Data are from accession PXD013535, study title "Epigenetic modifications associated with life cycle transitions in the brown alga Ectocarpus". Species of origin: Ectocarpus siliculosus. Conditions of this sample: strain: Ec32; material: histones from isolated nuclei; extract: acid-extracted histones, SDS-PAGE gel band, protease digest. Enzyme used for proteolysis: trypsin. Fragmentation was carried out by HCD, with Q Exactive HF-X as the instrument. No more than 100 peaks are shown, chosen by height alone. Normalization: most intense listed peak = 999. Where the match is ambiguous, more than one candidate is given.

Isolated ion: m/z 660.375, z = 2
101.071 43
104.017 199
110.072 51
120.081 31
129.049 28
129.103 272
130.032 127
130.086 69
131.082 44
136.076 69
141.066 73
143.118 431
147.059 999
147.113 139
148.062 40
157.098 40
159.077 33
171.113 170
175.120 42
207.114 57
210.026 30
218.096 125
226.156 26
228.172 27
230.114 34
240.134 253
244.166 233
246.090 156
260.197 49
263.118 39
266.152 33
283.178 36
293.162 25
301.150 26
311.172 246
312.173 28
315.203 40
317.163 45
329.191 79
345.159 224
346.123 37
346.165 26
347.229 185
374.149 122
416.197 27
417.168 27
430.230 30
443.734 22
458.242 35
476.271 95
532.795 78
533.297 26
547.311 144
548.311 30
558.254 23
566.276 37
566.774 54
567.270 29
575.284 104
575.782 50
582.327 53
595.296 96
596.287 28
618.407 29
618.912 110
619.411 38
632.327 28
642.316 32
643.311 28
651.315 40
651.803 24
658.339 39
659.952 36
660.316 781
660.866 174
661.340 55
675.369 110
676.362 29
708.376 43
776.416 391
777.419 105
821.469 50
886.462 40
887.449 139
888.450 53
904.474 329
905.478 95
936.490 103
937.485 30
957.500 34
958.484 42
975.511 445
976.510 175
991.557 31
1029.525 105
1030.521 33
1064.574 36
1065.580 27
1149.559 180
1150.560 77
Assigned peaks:
175.12: y1 +R
329.19: y3 +PG
458.24: y4 +E
595.30: y5 +H
708.38: y6 +I
821.47: y7 +L
936.49: y8 +D
1064.57: y9 +K
532.80: y9²⁺
582.33: y10²⁺ +V
157.10: b2 +GV
991.56: b9
129.10: a2
228.17: a3
110.07: Imm-H
533.30: y9²⁺ iso1
937.49: y8 iso1
1065.58: y9 iso1
Rank 1: GVVKDLIHEPGR - 0.90
PTMs: none
Formula: C58H98N18O17
Theoretical neutral mass: 1318.7357 Da
Bond coverage: 9 of 11
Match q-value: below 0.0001
Source protein: Uncharacterized protein (Esi_0092_0010, D7G8U3)
Protein positions: 43-54
Protein's organism: Ectocarpus siliculosus
Measured neutral mass: 1318.735 Da